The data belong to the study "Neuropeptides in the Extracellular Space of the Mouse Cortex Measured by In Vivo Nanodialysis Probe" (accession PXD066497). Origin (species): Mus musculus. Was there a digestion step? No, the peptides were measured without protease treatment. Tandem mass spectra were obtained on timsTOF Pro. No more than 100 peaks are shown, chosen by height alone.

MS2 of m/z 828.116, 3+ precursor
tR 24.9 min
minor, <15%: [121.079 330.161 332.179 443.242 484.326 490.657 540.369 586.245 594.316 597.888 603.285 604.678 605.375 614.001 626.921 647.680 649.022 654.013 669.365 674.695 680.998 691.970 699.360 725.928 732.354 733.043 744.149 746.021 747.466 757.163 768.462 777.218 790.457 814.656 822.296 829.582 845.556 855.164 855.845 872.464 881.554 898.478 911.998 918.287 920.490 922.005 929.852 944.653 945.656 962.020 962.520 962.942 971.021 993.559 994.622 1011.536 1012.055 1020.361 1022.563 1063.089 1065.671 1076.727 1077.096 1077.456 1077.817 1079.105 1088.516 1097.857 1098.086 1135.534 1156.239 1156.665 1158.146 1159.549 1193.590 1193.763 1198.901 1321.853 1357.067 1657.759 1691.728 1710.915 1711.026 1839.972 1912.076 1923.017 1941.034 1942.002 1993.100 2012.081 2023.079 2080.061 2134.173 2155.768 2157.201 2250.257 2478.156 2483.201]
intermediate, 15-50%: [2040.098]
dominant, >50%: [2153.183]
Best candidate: (ac)-ASKRALVILAKGAEEMETVIPVD
Estimated probability: 90%
PTMs: acetylation on the N-terminus
Formula: C109H188N28O35S
Matched intensity: 71%
Cleavages seen: 13 of 22
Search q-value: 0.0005
From protein: Parkinson disease protein 7 homolog (Park7, Q99LX0)
Residues: 2-24
Organism: Mus musculus
Order not shown by the fragments: A1-V7, G12-E14, V22-D23
What each peak is: 330.161: y3, 443.242: y4, 725.928: b14^2+, 768.462: b7, 790.457: b15^2+, 881.554: b8, 898.478: y17-H2O^2+, 911.998: b17-NH3^2+, 920.490: b17^2+, 962.020: b18-H2O^2+, 962.520: b18-NH3^2+, 971.021: b18^2+, 994.622: b9, 1011.536: b19-H2O^2+, 1012.055: b19-NH3^2+, 1065.671: b10, 1077.096: b20^2+, 1193.763: b11, 1710.915: b16, 1839.972: b17, 1923.017: b18-H2O, 1941.034: b18, 2023.079: b19-NH3, 2040.098: b19, 2153.183: b20, 2250.257: b21